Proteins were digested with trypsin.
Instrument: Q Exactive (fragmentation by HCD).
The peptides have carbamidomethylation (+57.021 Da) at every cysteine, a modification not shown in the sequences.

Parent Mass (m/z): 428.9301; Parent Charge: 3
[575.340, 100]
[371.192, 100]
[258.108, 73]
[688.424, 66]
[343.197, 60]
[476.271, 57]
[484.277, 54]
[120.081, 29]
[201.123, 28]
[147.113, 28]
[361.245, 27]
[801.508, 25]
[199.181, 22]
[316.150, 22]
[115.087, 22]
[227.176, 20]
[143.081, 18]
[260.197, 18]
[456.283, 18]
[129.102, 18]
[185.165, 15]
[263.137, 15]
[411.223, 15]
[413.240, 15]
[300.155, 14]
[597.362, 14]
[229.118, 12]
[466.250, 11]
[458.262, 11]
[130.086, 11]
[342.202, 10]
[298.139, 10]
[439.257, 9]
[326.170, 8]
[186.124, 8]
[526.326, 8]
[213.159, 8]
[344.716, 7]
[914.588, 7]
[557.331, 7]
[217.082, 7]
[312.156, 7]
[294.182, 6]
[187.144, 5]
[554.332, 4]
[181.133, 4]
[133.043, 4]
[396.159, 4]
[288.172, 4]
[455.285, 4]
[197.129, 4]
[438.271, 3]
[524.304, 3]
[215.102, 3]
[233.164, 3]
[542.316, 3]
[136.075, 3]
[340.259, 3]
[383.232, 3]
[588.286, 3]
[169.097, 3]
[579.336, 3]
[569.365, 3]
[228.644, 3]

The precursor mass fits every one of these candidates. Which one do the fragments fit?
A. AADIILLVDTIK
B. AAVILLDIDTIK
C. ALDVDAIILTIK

A, that is, AADIILLVDTIK. Matched ions (b and y): 15 for A, 5 for B and 4 for C.

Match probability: 0.99
What each peak is: y5 at 575.340, b4 at 371.192, b3 at 258.108, y6 at 688.424, a4 at 343.197, y4 at 476.271, b5 at 484.277, int. DI-CO at 201.123, y1 at 147.113, y3 at 361.245, y7 at 801.508, int. II-CO at 199.181, int. VDT at 316.150, a2 at 115.087, int. II at 227.176, b2 at 143.081, y2 at 260.197, a5 at 456.283, y1-H2O at 129.102, int. LV-CO at 185.165, int. ADII at 413.240, int. ADI at 300.155, b6 at 597.362, int. DI at 229.118, y4-H2O at 458.262, y1-NH3 at 130.086, int. DII at 342.202, int. VDT-H2O at 298.139, int. LV at 213.159, y6++ at 344.716, y8 at 914.588, y5-H2O at 557.331, int. DT at 217.082, y5++ at 288.172, int. DIIL at 455.285, int. VD at 215.102, int. IIL at 340.259, a6 at 569.365